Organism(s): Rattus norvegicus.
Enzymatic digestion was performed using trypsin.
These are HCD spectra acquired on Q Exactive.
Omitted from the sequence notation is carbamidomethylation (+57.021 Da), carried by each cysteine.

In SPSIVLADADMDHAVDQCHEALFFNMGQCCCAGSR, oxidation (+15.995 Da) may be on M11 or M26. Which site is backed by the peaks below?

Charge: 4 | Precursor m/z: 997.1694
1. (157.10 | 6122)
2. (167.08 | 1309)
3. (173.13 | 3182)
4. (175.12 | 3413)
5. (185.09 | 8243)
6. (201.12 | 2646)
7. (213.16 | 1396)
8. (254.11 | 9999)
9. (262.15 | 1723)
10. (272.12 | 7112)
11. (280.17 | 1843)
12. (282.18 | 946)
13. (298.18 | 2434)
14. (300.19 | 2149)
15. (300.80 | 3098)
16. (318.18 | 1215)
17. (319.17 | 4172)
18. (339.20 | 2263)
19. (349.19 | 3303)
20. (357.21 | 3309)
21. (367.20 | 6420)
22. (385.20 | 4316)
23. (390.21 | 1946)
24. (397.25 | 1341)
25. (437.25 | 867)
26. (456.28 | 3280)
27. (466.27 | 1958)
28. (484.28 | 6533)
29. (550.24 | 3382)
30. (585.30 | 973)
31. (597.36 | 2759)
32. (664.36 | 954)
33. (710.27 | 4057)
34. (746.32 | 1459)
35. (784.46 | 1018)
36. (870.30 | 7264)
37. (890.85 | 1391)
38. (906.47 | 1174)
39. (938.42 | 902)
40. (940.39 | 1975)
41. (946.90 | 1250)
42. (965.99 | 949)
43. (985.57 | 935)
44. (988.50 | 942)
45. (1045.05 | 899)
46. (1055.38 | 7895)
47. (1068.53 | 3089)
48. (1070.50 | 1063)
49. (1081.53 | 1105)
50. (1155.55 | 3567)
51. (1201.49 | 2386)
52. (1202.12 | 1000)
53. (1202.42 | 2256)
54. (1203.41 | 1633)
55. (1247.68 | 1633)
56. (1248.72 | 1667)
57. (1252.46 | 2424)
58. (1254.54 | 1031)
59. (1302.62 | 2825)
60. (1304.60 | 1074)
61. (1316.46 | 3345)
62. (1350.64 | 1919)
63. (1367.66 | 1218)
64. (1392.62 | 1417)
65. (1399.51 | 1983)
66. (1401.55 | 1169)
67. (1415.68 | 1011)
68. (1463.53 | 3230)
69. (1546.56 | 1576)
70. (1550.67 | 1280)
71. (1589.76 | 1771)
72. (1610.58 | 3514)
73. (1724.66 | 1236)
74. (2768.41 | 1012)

SPSIVLADADMDHAVDQCHEALFFNM[+15.9949]GQCCCAGSR, with M26 as the site. Modification at M26 explains y11 at 1316.46, y12 at 1463.53 and y13 at 1610.58; modification at M11 does not.

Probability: 99%
Fragment ions: 157.10 a2 | 167.08 b2-H2O | 173.13 int. SI-CO | 175.12 y1 | 185.09 b2 | 201.12 int. SI | 213.16 int. IV | 254.11 b3-H2O | 262.15 y2 | 272.12 b3 | 280.17 int. PSI-H2O | 282.18 int. SIV-H2O | 298.18 int. PSI | 300.19 int. SIV | 319.17 y3 | 357.21 a4 | 367.20 b4-H2O | 385.20 b4 | 390.21 y4 | 397.25 int. PSIV | 456.28 a5 | 466.27 b5-H2O | 484.28 b5 | 550.24 y5 | 597.36 b6 | 710.27 y6 | 870.30 y7 | 1055.38 y9 | 1202.42 y10 | 1252.46 y11-CH4SO | 1316.46 y11 | 1392.62 b25++ | 1463.53 y12 | 1610.58 y13